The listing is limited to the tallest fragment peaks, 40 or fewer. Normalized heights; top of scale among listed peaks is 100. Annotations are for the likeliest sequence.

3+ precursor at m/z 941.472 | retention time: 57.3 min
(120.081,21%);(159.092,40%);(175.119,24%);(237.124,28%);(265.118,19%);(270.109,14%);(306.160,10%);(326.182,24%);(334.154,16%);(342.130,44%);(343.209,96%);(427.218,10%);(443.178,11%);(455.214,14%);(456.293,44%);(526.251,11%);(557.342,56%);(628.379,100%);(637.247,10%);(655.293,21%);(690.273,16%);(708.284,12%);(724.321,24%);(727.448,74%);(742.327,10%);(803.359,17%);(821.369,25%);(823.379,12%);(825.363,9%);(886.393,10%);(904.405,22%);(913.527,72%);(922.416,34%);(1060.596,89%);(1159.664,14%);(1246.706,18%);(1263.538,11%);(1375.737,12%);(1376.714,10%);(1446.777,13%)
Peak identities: 175.12 [y1+]; 343.21 [y3+]; 456.29 [y4+]; 557.34 [y5+]; 628.38 [y6+]; 727.45 [y7+]; 913.53 [y8+]; 1060.60 [y9+]; 1159.66 [y10+]; 1246.71 [y11+]; 1375.74 [y12+]; 1446.78 [y13+]; 265.12 [b2+]; 637.25 [b6+]; 708.28 [b7+]; 821.37 [b8+]; 922.42 [b9+]; 1263.54 [b12+]; 326.18 [y3-NH3+]; 690.27 [b7-H2O+]; 803.36 [b8-H2O+]; 904.41 [b9-H2O+]; 237.12 [a2+]; 306.16 [internal FW-CO]; 334.15 [internal FW]; 342.13 [internal PED]; 443.18 [internal TPED]; 455.21 [internal PEDI]; 526.25 [internal PEDIA]; 655.29 [internal PEDIAE]; 120.08 [imm(F)]; 159.09 [imm(W)]
Proposed peptides:
1) TYEGADALTPEDIAESVFWVATLPAR	confident
Modifications: none
Theoretical neutral mass: 2821.3810 Da
Intensity explained: 91%
Bonds covered: 18 of 25
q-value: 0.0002
Neutral mass: 2821.394 Da
Residues whose order the peaks leave open: T1-Y2, E3-D6, P10-D12, P24-A25

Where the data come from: The sample was digested using trypsin. For these measurements the instrument was Q Exactive.